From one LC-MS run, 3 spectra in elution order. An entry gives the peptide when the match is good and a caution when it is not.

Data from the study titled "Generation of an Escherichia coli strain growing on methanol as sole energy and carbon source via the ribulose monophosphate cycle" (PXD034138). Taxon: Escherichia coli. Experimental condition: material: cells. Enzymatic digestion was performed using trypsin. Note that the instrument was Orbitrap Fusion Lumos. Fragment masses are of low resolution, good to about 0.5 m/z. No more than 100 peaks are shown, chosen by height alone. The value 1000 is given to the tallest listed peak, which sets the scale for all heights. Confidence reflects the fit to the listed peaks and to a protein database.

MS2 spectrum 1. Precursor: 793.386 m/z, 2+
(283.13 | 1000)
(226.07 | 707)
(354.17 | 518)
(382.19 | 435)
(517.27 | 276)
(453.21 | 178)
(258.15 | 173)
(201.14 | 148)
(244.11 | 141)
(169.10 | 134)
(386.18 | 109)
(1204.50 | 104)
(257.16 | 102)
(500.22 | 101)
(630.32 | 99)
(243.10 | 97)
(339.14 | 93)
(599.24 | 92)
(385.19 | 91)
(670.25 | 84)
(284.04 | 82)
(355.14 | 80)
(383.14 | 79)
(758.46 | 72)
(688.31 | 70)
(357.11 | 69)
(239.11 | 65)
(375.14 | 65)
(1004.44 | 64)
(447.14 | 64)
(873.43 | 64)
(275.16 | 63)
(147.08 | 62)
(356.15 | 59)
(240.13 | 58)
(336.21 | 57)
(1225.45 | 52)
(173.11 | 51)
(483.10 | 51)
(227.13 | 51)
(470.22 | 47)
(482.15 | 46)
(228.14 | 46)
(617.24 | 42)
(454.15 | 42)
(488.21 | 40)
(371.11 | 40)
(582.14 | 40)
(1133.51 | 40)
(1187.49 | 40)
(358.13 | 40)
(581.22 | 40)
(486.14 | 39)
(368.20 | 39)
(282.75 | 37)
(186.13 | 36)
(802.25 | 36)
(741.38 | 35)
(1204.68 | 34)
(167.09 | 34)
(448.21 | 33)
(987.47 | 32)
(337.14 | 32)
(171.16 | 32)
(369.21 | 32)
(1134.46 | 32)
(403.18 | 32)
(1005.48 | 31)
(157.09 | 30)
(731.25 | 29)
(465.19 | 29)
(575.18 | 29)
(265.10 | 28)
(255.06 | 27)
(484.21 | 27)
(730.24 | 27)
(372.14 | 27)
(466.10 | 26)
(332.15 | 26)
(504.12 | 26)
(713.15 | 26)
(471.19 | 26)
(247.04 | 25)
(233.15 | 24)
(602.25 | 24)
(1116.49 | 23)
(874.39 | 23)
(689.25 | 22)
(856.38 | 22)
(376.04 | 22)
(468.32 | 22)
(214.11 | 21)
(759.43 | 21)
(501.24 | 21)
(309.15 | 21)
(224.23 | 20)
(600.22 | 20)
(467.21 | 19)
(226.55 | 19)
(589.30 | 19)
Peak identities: no assignments
Candidates, best first: no peptide assigned

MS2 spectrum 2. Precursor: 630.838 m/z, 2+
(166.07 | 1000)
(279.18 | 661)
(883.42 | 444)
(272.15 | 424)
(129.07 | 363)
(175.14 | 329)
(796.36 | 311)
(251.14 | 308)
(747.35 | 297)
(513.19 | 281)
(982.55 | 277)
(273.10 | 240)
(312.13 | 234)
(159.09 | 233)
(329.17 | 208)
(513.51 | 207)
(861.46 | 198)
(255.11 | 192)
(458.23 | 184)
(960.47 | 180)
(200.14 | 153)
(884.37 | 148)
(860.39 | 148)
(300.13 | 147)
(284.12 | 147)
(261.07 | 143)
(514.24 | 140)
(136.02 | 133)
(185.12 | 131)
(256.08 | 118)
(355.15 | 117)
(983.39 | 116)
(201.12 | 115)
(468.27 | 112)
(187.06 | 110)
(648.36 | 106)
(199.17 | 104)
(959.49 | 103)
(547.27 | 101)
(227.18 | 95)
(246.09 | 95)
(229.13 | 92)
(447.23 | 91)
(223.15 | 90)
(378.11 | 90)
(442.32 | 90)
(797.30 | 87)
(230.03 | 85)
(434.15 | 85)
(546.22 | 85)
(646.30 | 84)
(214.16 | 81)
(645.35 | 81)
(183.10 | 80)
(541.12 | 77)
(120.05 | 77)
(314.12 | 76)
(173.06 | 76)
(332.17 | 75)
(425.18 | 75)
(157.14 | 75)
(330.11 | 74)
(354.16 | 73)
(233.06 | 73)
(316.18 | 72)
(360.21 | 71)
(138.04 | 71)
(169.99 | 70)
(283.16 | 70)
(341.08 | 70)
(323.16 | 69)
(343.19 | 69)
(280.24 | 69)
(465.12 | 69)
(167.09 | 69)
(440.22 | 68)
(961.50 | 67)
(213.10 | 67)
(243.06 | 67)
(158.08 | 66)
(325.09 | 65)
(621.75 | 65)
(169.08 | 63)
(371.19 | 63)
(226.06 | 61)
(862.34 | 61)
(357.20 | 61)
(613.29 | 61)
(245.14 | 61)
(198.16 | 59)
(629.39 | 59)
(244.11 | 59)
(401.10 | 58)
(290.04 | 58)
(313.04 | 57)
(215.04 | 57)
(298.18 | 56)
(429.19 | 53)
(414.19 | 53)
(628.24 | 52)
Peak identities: 175.14: y1 | 329.17: y3 | 442.32: y4 | 513.19: y5 | 796.36: y8 | 883.42: y9 | 982.55: y10 | 166.07: b1 | 279.18: b2 | 378.11: b3 | 157.14: y1-H2O | 214.16: y2-H2O | 312.13: y3-NH3 | 425.18: y4-NH3 | 261.07: b2-H2O | 360.21: b3-H2O | 447.23: b4-H2O | 138.04: a1 | 251.14: a2 | 797.30: y8 isotope | 884.37: y9 isotope | 983.39: y10 isotope
Candidates, best first:
  (fo)-HLVSPADALPGR 0.85
Protein's organism: Escherichia coli
Residues whose order the peaks leave open: P5-D7, P10-G11

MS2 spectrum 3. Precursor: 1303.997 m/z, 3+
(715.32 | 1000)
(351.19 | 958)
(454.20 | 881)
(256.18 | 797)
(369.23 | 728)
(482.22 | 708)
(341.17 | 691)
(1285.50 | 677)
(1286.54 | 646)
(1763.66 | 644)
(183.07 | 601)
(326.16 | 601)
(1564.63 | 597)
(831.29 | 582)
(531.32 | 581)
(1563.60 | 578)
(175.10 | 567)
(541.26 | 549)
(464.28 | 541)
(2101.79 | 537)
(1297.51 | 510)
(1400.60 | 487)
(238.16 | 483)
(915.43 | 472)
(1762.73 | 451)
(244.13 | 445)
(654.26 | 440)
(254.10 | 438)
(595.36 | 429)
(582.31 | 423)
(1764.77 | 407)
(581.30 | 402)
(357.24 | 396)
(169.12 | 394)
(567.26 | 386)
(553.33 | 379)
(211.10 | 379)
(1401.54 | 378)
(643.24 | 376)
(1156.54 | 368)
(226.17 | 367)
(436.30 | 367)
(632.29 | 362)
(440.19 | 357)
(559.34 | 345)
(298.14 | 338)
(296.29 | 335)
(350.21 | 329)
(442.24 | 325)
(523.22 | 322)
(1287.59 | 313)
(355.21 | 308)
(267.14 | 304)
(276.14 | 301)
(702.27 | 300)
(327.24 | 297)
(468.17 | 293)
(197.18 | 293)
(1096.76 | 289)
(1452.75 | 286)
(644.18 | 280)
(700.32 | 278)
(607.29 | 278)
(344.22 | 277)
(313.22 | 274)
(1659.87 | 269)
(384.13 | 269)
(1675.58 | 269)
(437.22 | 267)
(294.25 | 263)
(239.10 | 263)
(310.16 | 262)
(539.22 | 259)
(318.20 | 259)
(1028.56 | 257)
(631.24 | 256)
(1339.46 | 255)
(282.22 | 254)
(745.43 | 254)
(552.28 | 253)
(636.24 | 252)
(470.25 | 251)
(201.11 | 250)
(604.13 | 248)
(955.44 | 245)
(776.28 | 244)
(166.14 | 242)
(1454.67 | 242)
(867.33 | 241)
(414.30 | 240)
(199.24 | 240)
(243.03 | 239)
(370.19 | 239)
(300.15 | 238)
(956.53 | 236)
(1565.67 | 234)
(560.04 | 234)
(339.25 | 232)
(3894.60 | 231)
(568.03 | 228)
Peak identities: 175.10: y1 | 276.14: y2 | 552.28: y4 | 715.32: y5 | 915.43: y7 | 1028.56: y8 | 1156.54: y9 | 1285.50: y10 | 643.24: y10++ | 1400.60: y11 | 1563.60: y12 | 1762.73: y14 | 211.10: b2 | 282.22: b3 | 369.23: b4 | 482.22: b5 | 595.36: b6 | 298.14: b6++ | 581.30: b11++ | 1452.75: b13 | 636.24: b17+++ | 351.19: b4-H2O | 464.28: b5-H2O | 183.07: a2 | 254.10: a3 | 341.17: a4 | 454.20: a5 | 955.44: b26-H2O+++ or b26-NH3+++ | 1297.51: parent-H2O+++ | 370.19: b4 isotope | 1286.54: y10 isotope | 1401.54: y11 isotope | 1564.63: y12 isotope
Candidates, best first:
  LPASILVHENSYQPLDKGALAQYDEQLAEYYLTR via the M+1 peak 0.99
Protein's organism: Escherichia coli
Residues whose order the peaks leave open: L1-P2, V7-S11, Y12-Q13, P14-K17, G18-L20, A21-Q22, A28-E29, Y31-L32